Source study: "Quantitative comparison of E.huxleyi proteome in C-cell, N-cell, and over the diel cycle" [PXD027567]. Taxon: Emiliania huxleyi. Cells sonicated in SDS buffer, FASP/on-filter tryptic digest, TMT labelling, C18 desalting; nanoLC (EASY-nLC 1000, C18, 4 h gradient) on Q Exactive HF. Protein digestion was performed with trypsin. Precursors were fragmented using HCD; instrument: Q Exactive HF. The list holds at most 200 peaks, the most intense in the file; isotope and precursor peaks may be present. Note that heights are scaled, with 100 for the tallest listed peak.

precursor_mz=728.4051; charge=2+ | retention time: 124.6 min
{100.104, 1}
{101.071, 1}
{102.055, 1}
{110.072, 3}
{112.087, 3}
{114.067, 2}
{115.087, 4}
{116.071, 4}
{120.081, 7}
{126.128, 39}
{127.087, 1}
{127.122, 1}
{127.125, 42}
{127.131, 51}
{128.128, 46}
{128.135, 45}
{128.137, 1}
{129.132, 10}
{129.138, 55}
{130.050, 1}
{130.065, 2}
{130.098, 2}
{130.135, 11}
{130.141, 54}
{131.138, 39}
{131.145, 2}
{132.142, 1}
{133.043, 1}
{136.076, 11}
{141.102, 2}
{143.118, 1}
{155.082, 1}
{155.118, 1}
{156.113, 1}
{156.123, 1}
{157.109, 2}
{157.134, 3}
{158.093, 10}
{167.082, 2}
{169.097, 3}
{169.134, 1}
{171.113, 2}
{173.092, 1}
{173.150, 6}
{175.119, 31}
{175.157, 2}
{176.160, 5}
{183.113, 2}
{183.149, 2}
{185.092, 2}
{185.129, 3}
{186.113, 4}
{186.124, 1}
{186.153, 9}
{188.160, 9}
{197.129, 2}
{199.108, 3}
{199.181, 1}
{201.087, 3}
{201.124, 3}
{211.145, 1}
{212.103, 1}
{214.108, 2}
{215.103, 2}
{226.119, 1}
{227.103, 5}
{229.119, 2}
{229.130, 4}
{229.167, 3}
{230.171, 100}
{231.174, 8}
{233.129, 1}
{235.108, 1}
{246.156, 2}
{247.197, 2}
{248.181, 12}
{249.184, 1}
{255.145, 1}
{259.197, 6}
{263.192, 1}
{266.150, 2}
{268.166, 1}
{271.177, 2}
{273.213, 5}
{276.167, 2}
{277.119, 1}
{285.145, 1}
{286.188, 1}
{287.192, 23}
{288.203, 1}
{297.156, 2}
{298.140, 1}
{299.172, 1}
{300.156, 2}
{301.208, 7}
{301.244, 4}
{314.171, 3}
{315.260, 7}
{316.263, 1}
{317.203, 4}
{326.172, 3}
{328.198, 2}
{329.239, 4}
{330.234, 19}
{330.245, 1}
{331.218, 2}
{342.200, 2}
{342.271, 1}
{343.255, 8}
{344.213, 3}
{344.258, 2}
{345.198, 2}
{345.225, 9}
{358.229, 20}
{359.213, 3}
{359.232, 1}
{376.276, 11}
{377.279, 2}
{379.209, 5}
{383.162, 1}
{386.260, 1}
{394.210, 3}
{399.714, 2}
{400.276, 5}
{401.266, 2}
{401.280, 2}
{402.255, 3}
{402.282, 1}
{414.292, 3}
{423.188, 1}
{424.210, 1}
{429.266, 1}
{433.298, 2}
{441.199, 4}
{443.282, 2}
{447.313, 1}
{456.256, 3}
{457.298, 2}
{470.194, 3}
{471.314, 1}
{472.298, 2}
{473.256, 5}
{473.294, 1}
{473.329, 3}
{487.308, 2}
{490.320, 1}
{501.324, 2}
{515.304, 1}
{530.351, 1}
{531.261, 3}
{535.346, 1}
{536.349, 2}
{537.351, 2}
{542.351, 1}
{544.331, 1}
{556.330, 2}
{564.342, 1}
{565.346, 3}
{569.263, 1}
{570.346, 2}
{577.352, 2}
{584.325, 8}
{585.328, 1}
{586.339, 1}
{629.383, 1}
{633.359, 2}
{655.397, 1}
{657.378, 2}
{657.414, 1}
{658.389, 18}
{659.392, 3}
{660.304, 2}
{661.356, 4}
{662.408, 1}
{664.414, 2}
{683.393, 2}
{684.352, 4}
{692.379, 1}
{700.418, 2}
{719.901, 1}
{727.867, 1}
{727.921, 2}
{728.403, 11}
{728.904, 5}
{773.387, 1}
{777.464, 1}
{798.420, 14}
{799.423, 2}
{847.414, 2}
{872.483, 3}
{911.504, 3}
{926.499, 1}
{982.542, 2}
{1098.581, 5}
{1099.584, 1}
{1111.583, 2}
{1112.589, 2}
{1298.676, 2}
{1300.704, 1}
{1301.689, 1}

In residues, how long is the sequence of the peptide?
Peptide length = 12 residues.

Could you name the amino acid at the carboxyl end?
R (arginine).

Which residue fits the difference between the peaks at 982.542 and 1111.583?
The observed gap, 129.041, agrees with the residue mass of glutamate (E), 129.043.

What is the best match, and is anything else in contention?
[+229.1629]-GAPEVDLAEVAR
Match confidence: confident
Competing matches: none in contention

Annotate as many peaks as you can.
175.119 y1; 246.156 y2; 345.225 y3; 658.389 y6; 872.483 y8; 1098.581 y10; 287.192 b1; 358.229 b2; 584.325 b4; 683.393 b5; 798.420 b6; 911.504 b7; 982.542 b8; 1111.583 b9; 157.109 y1-H2O; 158.093 y1-NH3; 229.130 y2-NH3; 328.198 y3-NH3; 456.256 y4-H2O; 259.197 a1; 330.234 a2; 556.330 a4; 655.397 a5; 728.403 parent++; 298.140 int APE; 300.156 int DLA; 314.171 int LAE; 326.172 int PEV; 441.199 int PEVD; 102.055 imm(E); 112.087 imm(R-NH3); 230.171 whole tag; 126.128 reporter; 127.122 reporter; 127.125 reporter; 127.131 reporter; 128.128 reporter; 128.135 reporter; 128.137 reporter; 129.132 reporter; 129.138 reporter; 130.135 reporter; 130.141 reporter; 131.138 reporter; 131.145 reporter; 132.142 reporter 13C; 231.174 whole tag 13C; 359.232 b2 13C; 585.328 b4 13C; 659.392 y6 13C; 728.904 parent++ 13C; 799.423 b6 13C; 1099.584 y10 13C; 1112.589 b9 13C

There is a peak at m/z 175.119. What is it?
The ion at m/z 175.119 is y1, corresponding to the last residue (R), charge 1+.